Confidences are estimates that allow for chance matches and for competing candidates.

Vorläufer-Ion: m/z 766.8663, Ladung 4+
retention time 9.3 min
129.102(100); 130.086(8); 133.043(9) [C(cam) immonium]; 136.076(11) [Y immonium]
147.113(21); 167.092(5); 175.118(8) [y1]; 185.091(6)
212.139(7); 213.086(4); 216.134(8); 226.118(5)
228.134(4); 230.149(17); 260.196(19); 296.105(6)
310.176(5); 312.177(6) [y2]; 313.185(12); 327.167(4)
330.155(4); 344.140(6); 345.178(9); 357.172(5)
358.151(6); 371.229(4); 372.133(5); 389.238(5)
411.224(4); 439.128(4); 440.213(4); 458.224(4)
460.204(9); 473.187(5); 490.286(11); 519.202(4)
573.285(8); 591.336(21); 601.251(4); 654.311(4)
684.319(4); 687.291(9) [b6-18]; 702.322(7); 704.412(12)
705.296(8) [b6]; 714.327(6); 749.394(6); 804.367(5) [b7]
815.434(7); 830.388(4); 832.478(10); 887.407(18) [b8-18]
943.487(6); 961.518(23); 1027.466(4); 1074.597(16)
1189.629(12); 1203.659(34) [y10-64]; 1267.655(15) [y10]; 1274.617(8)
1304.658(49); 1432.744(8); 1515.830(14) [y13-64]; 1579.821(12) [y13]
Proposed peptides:
- VPC[Carbamidomethyl]NFSVTAAC[Carbamidomethyl]YDPSKPQTQM[Oxidation]QLIHR (60%)
- something else (40%)
Measured neutral mass: 3063.436 Da

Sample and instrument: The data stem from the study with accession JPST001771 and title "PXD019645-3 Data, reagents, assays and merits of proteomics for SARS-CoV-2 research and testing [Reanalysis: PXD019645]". Cleavage enzyme: trypsin. The instrument used was Orbitrap Fusion Lumos.